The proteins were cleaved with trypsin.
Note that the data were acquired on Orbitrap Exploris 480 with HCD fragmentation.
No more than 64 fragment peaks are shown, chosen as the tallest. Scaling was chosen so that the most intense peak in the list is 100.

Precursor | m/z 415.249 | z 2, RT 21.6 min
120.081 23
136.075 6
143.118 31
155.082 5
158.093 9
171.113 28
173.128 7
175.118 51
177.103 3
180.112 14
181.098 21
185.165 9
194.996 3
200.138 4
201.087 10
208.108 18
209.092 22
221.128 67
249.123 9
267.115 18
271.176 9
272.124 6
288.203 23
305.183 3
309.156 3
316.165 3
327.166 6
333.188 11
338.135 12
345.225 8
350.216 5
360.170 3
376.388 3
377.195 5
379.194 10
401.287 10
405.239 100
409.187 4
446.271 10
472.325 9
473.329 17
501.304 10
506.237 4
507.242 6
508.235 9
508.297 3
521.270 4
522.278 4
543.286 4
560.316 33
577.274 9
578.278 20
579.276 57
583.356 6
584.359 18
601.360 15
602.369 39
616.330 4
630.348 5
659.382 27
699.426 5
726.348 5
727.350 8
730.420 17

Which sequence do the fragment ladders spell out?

Precursor m/z = 415.249, charge = 2+, neutral mass = 828.483 Da.

y series (read from the C-terminus; start 19.018, water plus a proton):
y1 175.118: +156.100 = R
y3 333.188: +158.070 = a gap that could be A + S, or G + T
y4 446.271: +113.083 = L/I
y5 560.316: +114.045 = N
y6 659.382: +99.066 = V
y7 730.420: +71.038 = A
From the final y ion to the full peptide (MH+): 99.07 = V

Reading, N- to C-terminus: VAVNL<158.070>R (unresolved stretches are given as masses). Any L could be I.

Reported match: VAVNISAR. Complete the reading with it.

- SA: calculated 158.069, observed 158.070
The peptide's calculated mass is 828.482 Da.

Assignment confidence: 0.99
Annotated peaks:
- y1, 175.12
- y3, 333.19
- y4, 446.27
- y5, 560.32
- y6, 659.38
- y7, 730.42
- b2, 171.11
- y1-NH3, 158.09
- y3-NH3, 316.17
- y5-NH3, 543.29
- a2, 143.12